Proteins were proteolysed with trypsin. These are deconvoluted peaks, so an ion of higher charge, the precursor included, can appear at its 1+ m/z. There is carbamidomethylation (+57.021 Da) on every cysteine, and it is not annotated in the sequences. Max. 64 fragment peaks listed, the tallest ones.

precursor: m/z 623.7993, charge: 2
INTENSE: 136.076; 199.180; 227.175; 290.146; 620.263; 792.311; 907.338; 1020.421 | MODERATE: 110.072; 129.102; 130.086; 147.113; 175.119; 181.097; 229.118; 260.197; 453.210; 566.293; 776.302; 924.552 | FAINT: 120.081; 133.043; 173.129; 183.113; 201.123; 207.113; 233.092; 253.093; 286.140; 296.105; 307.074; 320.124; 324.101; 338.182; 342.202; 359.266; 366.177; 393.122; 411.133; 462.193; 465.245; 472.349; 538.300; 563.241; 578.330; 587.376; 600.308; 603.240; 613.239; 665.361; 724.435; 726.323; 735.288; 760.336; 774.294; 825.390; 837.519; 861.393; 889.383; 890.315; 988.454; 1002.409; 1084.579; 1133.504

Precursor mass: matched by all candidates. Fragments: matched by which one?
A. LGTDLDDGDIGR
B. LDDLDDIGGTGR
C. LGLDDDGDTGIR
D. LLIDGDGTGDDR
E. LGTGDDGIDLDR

Final answer: D, LLIDGDGTGDDR. Count of matched b and y ions: 2 for A, 3 for B, 2 for C, 11 for D and 3 for E.

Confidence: 0.99
Assignments: 175.119 y1 | 199.180 a2 | 201.123 ID-CO internal | 227.175 b2 | 229.118 ID internal | 286.140 IDG internal | 290.146 y2 | 342.202 LID internal | 462.193 y4 | 563.241 y5 | 603.240 y6-NH3 | 620.263 y6 | 735.288 y7 | 774.294 y8-H2O | 792.311 y8 | 890.315 y9-NH3 | 907.338 y9 | 1002.409 y10-H2O | 1020.421 y10 | 1133.504 y11